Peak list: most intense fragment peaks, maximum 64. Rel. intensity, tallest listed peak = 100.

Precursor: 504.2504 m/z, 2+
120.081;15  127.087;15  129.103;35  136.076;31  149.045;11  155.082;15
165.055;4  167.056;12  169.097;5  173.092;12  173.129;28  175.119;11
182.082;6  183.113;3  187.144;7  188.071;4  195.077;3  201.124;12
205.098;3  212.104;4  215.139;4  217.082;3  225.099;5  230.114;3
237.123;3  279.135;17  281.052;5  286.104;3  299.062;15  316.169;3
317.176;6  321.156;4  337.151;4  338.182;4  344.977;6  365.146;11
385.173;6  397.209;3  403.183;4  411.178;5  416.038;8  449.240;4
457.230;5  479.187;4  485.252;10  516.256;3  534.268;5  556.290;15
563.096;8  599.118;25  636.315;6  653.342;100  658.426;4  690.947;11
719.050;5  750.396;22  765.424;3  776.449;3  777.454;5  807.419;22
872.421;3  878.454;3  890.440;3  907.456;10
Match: EAGPPAFYR, 0.99
Elemental formula: C47H66N12O13
Precursor mass error: -1.0 ppm
Explained intensity: 47%
Source protein: Estrogen receptor (ESR1, P03372)
Location: 143-151
Peak labels: 120.081 (imm. F) | 127.087 (internal GP-28) | 136.076 (imm. Y) | 155.082 (internal GP) | 169.097 (internal PA) | 173.092 (a2) | 175.119 (y1) | 230.114 (a3) | 316.169 (internal PAF) | 321.156 (y2-17) | 337.151 (b4-18) | 338.182 (y2) | 485.252 (y3) | 556.290 (y4) | 636.315 (y5-17) | 653.342 (y5) | 750.396 (y6) | 807.419 (y7) | 878.454 (y8)

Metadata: organism=Homo sapiens. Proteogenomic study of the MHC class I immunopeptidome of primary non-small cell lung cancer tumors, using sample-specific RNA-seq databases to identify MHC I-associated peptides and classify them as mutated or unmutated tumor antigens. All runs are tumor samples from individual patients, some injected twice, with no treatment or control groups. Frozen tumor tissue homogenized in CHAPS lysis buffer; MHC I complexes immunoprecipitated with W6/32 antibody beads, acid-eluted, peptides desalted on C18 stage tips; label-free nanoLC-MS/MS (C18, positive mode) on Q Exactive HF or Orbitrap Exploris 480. Conditions of this sample: material: lung tumor tissue; clinical group: non-small cell lung carcinoma; extract: MHC class I immunoprecipitation (W6/32), eluted peptides. Note that the peptides were measured with no protease digestion.